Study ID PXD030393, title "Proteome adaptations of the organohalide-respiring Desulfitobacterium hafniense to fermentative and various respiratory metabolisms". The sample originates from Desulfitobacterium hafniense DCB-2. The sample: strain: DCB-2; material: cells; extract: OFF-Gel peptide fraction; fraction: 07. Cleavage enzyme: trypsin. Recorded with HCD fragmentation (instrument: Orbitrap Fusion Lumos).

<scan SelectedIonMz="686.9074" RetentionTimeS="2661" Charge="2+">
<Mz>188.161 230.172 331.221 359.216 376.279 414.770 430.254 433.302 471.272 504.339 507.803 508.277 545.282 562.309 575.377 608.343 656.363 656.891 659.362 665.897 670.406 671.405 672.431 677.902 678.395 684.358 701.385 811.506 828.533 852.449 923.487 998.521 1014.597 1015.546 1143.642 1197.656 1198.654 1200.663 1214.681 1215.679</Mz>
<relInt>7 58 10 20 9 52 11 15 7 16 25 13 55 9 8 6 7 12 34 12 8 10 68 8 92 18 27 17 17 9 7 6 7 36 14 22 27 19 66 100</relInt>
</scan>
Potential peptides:
* (+229.16)-EADRPAAGK(+229.16), probability 99%
Elemental formula: C53[13C]8H103N15[15N]2O18
Share of listed intensity explained: 57%
Bond coverage: 8 of 8
Protein: DUF1330 domain-containing protein (Dhaf_0517, B8FUT8)
Protein positions: 15-23
Identified fragments:
- 376.28: y1 +K(+229.16)
- 433.30: y2 +G
- 504.34: y3 +A
- 575.38: y4 +A
- 672.43: y5 +P
- 828.53: y6 +R
- 414.77: y6++
- 1014.60: y8 +AD
- 507.80: y8++
- 359.22: b1 +(+229.16)-E
- 430.25: b2 +A
- 545.28: b3 +D
- 701.39: b4 +R
- 811.51: y6-NH3
- 684.36: b4-NH3
- 852.45: b6-NH3
- 923.49: b7-NH3
- 331.22: a1
- 677.90: p-H2O++
- 678.40: p-NH3++
- 230.17: tag ion